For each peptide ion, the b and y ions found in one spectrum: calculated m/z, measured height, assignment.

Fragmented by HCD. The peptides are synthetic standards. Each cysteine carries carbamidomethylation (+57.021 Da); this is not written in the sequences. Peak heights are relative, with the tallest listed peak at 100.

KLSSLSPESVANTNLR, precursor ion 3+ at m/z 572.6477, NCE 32
-----
175.119: 15 "y1"
242.186: 3 "b2"
288.203: 6 "y2"
309.172: 2 "y5^2"
329.218: 3 "b3"
357.213: 3 "b7^2"
402.246: 13 "y3"
416.250: 3 "b4"
465.251: 7 "b9^2"
503.294: 27 "y4"
529.334: 23 "b5"
550.788: 7 "y10^2"
616.366: 39 "b6"
617.337: 83 "y5"
688.374: 100 "y6"
714.870: 4 "b14^2"
787.442: 14 "y7"
842.462: 18 "b8"
874.474: 22 "y8"
929.494: 33 "b9"
1003.517: 4 "y9"
1028.562: 9 "b10"
1100.569: 4 "y10"
-----

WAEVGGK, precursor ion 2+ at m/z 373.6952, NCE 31
-----
147.113: 14 "y1"
180.616: 1 "y4^2"
204.134: 19 "y2"
258.124: 7 "b2"
261.156: 64 "y3"
360.224: 48 "y4"
387.166: 2 "b3"
489.267: 34 "y5"
560.304: 100 "y6"
600.278: 1 "b6"
-----

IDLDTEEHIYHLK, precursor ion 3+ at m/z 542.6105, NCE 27
-----
147.113: 4 "y1"
229.118: 25 "b2"
260.197: 5 "y2"
342.202: 1 "b3"
397.256: 3 "y3"
405.735: 1 "y6^2"
457.229: 1 "b4"
470.256: 2 "y7^2"
477.214: 1 "b8^2"
534.777: 2 "y8^2"
560.319: 7 "y4"
585.301: 18 "y9^2"
642.815: 31 "y10^2"
673.403: 4 "y5"
683.817: 4 "b11^2"
699.357: 80 "y11^2"
740.359: 1 "b12^2"
756.870: 100 "y12^2"
810.462: 5 "y6"
939.505: 3 "y7"
953.421: 2 "b8"
1068.547: 1 "y8"
1169.595: 1 "y9"
1284.622: 1 "y10"
1366.627: 1 "b11"
-----

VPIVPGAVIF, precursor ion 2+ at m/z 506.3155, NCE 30
-----
166.086: 86 "y1"
197.128: 3 "b2"
279.170: 35 "y2"
310.213: 29 "b3"
409.281: 33 "b4"
563.355: 4 "b6"
603.350: 5 "y6"
634.392: 70 "b7"
733.461: 100 "b8"
846.545: 11 "b9"
-----

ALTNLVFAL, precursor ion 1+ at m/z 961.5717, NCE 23
-----
350.207: 5 "y3"
400.219: 13 "b4"
513.303: 67 "b5"
612.372: 100 "b6"
759.440: 51 "b7"
777.451: 5 "y7"
830.477: 77 "b8"
-----

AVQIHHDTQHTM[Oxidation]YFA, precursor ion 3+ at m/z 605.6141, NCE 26
-----
171.113: 9 "b2"
237.123: 16 "y2"
299.171: 5 "b3"
343.690: 2 "b6^2"
400.187: 1 "y3"
401.204: 3 "b7^2"
412.255: 1 "b4"
451.728: 1 "b8^2"
507.721: 1 "y8^2"
515.757: 1 "b9^2"
547.222: 1 "y4"
549.314: 2 "b5"
584.286: 7 "b10^2"
633.764: 1 "y10^2"
634.810: 5 "b11^2"
648.270: 1 "y5"
686.373: 1 "b6"
702.294: 4 "y11^2"
708.328: 45 "b12^2"
758.836: 5 "y12^2"
785.329: 1 "y6"
789.860: 100 "b13^2"
801.400: 2 "b7"
822.865: 14 "y13^2"
863.394: 21 "b14^2"
872.399: 3 "y14^2"
902.448: 1 "b8"
913.387: 1 "y7"
1014.435: 1 "y8"
1030.506: 1 "b9"
1129.462: 1 "y9"
1167.565: 1 "b10"
1266.521: 1 "y10"
1268.613: 1 "b11"
-----